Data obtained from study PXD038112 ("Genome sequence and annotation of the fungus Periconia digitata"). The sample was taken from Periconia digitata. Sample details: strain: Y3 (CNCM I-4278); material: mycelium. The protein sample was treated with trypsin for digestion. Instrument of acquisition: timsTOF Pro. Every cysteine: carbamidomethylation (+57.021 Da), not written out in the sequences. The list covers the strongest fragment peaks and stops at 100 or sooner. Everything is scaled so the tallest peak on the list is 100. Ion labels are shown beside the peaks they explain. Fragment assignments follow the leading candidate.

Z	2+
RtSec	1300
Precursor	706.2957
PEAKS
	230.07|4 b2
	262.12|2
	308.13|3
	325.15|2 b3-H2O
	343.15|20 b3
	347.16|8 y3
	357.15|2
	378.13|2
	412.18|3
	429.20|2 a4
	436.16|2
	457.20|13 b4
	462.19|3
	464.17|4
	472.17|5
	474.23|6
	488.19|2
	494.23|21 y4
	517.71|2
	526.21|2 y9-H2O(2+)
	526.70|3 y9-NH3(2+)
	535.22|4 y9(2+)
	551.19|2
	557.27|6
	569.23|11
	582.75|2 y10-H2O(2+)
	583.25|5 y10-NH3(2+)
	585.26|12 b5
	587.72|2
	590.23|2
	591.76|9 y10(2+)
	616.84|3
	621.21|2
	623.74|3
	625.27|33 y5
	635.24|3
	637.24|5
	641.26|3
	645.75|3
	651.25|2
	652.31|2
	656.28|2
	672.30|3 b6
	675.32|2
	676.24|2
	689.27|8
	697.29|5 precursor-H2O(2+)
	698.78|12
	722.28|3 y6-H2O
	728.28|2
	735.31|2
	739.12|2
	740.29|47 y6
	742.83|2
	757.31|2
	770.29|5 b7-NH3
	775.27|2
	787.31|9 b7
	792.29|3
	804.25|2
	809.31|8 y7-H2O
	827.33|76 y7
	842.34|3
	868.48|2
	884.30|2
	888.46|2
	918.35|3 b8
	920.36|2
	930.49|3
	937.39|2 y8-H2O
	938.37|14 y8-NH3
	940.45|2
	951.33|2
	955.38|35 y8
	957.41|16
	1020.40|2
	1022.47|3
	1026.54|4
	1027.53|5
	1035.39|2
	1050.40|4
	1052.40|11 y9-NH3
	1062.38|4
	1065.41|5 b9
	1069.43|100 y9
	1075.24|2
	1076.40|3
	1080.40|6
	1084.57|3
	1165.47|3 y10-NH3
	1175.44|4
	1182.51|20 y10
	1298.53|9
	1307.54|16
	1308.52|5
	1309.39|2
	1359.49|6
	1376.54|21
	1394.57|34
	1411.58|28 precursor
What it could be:
* NDLNQSDMFDGR, very high
Modified residues: none
Chemical formula: C56H86N18O23S
Share of listed intensity explained: 63%
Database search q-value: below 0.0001
Protein's organism: Periconia digitata